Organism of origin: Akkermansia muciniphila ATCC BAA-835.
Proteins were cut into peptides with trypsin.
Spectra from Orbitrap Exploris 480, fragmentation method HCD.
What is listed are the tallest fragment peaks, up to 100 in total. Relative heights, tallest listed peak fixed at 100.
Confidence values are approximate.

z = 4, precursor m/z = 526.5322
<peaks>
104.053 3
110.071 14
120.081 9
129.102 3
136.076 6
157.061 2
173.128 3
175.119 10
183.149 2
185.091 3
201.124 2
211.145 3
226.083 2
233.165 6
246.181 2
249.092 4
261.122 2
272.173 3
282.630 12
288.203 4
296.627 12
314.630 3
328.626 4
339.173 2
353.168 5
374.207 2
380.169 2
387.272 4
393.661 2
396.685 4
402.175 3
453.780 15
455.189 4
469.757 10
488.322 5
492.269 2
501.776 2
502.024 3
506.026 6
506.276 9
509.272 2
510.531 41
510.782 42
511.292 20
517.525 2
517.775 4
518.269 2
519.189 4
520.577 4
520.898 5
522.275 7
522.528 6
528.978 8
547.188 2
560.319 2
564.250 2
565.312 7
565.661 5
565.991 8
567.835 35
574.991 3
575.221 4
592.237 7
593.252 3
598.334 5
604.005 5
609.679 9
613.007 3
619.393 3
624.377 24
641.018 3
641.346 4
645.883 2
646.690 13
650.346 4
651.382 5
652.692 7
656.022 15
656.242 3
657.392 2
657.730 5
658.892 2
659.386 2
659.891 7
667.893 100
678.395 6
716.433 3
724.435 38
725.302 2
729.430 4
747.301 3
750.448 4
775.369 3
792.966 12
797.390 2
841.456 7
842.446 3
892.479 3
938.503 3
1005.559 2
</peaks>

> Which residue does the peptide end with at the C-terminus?
Arginine (R).

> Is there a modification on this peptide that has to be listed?
Yes. Reportable: oxidation on M1.

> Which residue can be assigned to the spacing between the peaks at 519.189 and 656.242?
That is a gap of 137.053, so it matches histidine (H) (residue mass 137.059).

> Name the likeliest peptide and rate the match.
M[Oxidation]ENQHLSLLDRVYTVLR, 0.99

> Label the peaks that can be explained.
| m/z | ion |
|---|---|
| 104.053 | imm(M) |
| 110.071 | imm(H) |
| 136.076 | imm(Y) |
| 173.128 | internal-LS-CO |
| 175.119 | y1 |
| 201.124 | internal-LS |
| 249.092 | a2 |
| 288.203 | y2 |
| 328.626 | b5++ |
| 380.169 | internal-NQH |
| 387.272 | y3 |
| 453.780 | y7++ |
| 455.189 | b4-CH4SO |
| 488.322 | y4 |
| 510.531 | precursor-CH4SO++++ |
| 510.782 | precursor-CH4SO++++ iso1 |
| 511.292 | y8++ |
| 519.189 | b4 |
| 522.275 | precursor-NH3++++ |
| 522.528 | precursor-NH3++++ iso1 |
| 528.978 | y13+++ |
| 567.835 | y9++ |
| 609.679 | y15+++ |
| 624.377 | y10++ |
| 651.382 | y5 |
| 652.692 | y16+++ |
| 656.242 | b5 |
| 658.892 | y11-H2O++ |
| 659.386 | y11-NH3++ |
| 667.893 | y11++ |
| 724.435 | y12++ |
| 750.448 | y6 |
| 792.966 | y13++ |

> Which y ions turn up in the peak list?
y1, y2, y3, y4, y5, y6, y7, y8, y9, y10, y11, y12, y13, y15 and y16.

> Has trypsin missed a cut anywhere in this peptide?
After R11; 1 in total.

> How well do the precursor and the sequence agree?
Referenced to the computed m/z of 526.5308, the error is +2.6 ppm.

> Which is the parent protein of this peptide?
YbjN domain-containing protein (Amuc_1940, B2UNN7), residues 1 to 17.